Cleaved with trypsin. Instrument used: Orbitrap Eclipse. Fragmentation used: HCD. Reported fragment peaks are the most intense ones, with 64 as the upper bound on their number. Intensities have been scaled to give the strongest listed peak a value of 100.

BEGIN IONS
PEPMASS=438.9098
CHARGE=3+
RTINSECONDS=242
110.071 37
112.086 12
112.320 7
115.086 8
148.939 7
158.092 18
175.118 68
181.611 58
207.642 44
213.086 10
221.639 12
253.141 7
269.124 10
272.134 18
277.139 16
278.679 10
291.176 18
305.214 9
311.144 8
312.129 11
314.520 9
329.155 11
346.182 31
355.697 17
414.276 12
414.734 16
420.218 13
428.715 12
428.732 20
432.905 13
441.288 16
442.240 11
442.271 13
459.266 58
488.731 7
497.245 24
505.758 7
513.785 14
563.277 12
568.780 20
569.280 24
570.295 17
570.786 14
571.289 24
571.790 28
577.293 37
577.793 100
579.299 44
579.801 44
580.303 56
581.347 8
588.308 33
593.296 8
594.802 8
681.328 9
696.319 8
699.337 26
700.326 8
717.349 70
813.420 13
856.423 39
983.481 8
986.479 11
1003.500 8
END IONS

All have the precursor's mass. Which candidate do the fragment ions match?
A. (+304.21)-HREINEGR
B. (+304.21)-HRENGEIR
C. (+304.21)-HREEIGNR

Answer: C ((+304.21)-HREEIGNR). In terms of matched b and y ions, the counts are 5 for A, 5 for B and 9 for C.

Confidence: 0.99
Peaks accounted for: H immonium at 110.071 | R-NH3 immonium at 112.086 | y1-NH3 at 158.092 | y1 at 175.118 | b1 2+ at 221.639 | y2-NH3 at 272.134 | b2-NH3 2+ at 291.176 | cleaved tag at 305.214 | y3-NH3 at 329.155 | y3 at 346.182 | b3-NH3 2+ at 355.697 | a1 at 414.276 | b4-NH3 2+ at 420.218 | y7-NH3 2+ at 428.715 | b4 2+ at 428.732 | parent-H2O 3+ at 432.905 | y4-NH3 at 442.240 | b1 at 442.271 | y4 at 459.266 | b6 2+ at 513.785 | y5-H2O at 570.295 | b2-NH3 at 581.347 | y5 at 588.308 | y6-H2O at 699.337 | y6-NH3 at 700.326 | y6 at 717.349 | y7-NH3 at 856.423